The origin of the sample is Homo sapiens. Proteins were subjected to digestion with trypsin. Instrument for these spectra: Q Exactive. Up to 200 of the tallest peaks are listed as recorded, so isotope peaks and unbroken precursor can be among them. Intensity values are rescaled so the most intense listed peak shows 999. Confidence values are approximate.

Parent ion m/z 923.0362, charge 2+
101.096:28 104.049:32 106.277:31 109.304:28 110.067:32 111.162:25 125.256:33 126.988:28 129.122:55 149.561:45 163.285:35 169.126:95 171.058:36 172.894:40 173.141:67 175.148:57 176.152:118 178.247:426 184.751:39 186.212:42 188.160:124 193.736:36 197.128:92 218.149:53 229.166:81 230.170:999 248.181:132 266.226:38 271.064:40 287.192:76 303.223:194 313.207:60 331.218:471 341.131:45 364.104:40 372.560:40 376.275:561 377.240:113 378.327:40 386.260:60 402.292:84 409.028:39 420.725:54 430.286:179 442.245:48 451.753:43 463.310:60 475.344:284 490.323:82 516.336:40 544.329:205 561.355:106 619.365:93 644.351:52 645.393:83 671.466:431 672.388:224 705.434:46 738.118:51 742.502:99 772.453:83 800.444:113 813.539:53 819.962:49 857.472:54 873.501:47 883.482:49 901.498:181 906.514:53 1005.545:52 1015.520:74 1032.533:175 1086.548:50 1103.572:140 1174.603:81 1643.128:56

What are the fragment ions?
tag ion 230.17
y1 376.28
b1 331.22
y4 671.47
y2 475.34
b4 672.39
b3 544.33
a1 303.22
b6 901.50
b2 430.29
b7 1032.53
b8 1103.57
b5 800.44
y5 742.50
int(PV) 197.13
a2 402.29
a5 772.45
b9 1174.60
y6 813.54
b8-NH3 1086.55
b6-H2O 883.48
a6 873.50
a3 516.34

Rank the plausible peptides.
(tmt)-TVNQQTMAAPVVK(tmt) (prob. 0.99)